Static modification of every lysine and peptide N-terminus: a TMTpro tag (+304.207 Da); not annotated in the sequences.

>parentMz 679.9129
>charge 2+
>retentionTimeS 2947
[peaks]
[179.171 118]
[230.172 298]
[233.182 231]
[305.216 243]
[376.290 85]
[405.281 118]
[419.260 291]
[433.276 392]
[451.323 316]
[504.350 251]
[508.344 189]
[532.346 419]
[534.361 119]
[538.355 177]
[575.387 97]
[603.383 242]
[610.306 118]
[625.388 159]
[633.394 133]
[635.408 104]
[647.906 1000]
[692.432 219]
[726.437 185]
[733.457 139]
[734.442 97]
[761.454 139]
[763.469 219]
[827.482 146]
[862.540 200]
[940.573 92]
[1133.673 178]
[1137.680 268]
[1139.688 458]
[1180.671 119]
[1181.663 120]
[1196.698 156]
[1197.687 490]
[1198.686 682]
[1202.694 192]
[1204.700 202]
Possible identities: {"NLTTSSK": "confident, 99%"}
Mass error: +3.7 ppm; Share of listed intensity explained: 27%; Bond coverage: 6 of 6; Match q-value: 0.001; Protein match: Nonsense-mediated mRNA decay factor SMG7 (Smg7, Q5RJH6); Position in protein: 958-964; Observed mass: 1357.811 Da; Order not fixed by the main ion series: none
What each peak is:
tag ion: 305.216
b1: 419.260
y1: 451.323
a2: 504.350
b2: 532.346
y2: 538.355
y3: 625.388
b3: 633.394
y4: 726.437
b4: 734.442
y5: 827.482
y6: 940.573

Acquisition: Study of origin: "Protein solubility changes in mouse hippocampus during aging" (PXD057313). Organism(s): Mus musculus. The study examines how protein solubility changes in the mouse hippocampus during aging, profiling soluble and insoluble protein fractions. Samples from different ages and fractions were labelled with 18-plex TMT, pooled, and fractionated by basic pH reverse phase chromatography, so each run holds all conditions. The sample: run type: fraction series; material: hippocampus; fraction: 6. The protease here was trypsin. Instrument: Orbitrap Exploris 480, HCD.